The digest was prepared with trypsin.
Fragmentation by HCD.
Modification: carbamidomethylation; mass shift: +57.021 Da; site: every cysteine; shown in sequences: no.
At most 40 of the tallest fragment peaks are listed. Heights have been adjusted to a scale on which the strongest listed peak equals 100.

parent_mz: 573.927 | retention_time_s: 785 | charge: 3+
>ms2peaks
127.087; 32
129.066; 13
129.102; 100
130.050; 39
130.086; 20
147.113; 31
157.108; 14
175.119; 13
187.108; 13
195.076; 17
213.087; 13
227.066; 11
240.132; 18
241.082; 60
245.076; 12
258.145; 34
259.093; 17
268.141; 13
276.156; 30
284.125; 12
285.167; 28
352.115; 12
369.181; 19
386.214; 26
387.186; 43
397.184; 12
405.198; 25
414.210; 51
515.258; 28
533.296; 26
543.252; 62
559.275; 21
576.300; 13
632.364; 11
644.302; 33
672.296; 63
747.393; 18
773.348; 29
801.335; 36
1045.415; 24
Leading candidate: RQEEEEEDVK(carb)EEK
Probability: 80%
Close rivals: none close
Observed mass: 1718.759 Da
Peak labels: 129.102: y1-H2O | 672.296: b5 | 543.252: b4 | 241.082: int. EE-H2O | 414.210: b3 | 387.186: y3-H2O | 801.335: b6 | 258.145: y2-H2O | 644.302: a5 | 147.113: y1 | 276.156: y2 | 773.348: a6 | 285.167: b2 | 515.258: a4 | 386.214: a3 | 405.198: y3 | 1045.415: b8 | 559.275: y4-NH3 | 130.086: y1-NH3 | 259.093: int. EE | 576.300: y4 | 268.141: b2-NH3 | 397.184: b3-NH3 | 245.076: int. ED | 227.066: int. ED-H2O